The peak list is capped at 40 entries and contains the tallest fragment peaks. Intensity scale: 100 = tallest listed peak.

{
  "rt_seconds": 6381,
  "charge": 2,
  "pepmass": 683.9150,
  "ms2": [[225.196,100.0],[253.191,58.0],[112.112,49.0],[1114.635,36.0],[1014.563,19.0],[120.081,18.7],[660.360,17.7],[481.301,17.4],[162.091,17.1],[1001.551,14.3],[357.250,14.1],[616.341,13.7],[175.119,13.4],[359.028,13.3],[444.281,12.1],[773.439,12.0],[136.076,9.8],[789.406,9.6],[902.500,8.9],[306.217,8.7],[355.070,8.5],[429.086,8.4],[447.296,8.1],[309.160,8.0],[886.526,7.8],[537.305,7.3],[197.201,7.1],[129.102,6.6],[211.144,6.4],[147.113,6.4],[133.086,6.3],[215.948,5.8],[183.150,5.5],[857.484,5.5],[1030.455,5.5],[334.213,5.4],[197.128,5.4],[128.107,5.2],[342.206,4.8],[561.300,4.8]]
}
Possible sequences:
1) (+26.02)-IILDLISESPIK [75%]
Labelled peaks: y1 (147.113), y3 (357.250), y4 (444.281), y6 (660.360), y7 (773.439), y8 (886.526), y9 (1001.551), y10 (1114.635), b2 (253.191), b4 (481.301), y1-H2O (129.102), a1 (112.112), a2 (225.196), int. PI-CO (183.150), int. PI (211.144)

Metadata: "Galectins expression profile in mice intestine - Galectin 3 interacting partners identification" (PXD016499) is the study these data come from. This sample is of Mus musculus origin. Sample conditions: strain: C57BL/6; material: jejunum enterocytes. Proteolysis: trypsin. The technique used to fragment the peptides was HCD.